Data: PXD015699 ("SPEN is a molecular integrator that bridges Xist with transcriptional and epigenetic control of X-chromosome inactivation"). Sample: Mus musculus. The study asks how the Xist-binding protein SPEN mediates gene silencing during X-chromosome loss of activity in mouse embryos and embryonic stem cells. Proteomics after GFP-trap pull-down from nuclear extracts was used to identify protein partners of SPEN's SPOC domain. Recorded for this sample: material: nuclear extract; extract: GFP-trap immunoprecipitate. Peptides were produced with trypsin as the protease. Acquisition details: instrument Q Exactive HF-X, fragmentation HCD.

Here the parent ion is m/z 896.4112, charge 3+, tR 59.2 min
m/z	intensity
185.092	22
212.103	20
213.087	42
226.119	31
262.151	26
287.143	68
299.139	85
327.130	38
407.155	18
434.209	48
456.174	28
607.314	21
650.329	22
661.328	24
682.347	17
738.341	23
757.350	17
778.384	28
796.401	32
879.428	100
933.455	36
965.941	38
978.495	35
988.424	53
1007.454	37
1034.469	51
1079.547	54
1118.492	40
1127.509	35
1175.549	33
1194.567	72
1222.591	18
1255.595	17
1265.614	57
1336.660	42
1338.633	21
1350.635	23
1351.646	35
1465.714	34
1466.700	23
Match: [+42.0106]-MLFWHTQPEHYNQHNSGSYLR - 0.99
Modified residues: acetylation on the N-terminus
Backbone bonds with an ion: 10 of 20
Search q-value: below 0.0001
Protein: Transcription factor CP2-like protein 1 (Tfcp2l1, Q3UNW5)
Measured neutral mass: 2686.212 Da
Explained peaks: 287.14 b2 | 1034.47 y17²⁺ | 434.21 b3 | 1118.49 y18-H2O²⁺ | 965.94 y16²⁺ | 933.46 y8 | 1127.51 y18²⁺ | 1175.55 y10 | 796.40 y7 | 778.38 y7-H2O | 738.34 y12²⁺ | 1338.63 y11 | 682.35 y6 | 757.35 b5